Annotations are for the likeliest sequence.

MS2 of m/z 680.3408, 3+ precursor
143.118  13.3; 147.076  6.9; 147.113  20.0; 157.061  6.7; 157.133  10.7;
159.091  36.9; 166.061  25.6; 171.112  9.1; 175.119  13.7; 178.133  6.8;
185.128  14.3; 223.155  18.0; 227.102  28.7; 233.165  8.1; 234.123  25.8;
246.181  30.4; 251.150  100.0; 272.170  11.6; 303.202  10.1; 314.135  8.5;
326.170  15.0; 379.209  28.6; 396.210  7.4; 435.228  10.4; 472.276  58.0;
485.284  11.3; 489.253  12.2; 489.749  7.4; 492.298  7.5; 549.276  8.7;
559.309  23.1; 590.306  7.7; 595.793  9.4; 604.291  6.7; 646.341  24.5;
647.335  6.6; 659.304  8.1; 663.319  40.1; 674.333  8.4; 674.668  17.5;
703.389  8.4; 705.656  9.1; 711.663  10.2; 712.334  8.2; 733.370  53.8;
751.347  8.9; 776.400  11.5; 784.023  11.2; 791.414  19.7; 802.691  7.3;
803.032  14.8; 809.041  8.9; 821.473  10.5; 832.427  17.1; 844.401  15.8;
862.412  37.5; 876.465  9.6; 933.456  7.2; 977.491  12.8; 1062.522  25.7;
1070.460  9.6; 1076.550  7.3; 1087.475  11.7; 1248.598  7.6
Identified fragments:
* 159.091 = W immonium
* 175.119 = y1
* 272.170 = y2
* 396.210 = y6 2+
* 435.228 = y3
* 489.253 = y7 2+
* 549.276 = y4
* 590.306 = b5
* 604.291 = y9 2+
* 663.319 = y5
* 674.333 = precursor-H2O 3+
* 674.668 = precursor-NH3 3+
* 703.389 = b6
* 791.414 = y6
* 832.427 = b7
* 977.491 = y7
* 1062.522 = b9
* 1248.598 = b10
Matches:
1. ATRFNLETEWKNNYPR (prob. 0.99)
PTMs: none
Elemental formula: C91H135N27O27
Calculated mass: 2038.0021 Da
Precursor mass error: -0.7 ppm
Bond coverage: 10 of 15
Protein: Dynamin-like GTPase OPA1, mitochondrial (OPA1, O60313)
Location: 569-584
Protein's organism: Homo sapiens

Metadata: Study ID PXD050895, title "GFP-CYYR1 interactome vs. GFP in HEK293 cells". Biological source: Homo sapiens. Conditions of this sample: strain: HEK293; material: cell lysate; extract: GFP-Trap affinity pull-down. The protein sample was treated with trypsin for digestion. Fragmentation: HCD; instrument: Q Exactive HF-X.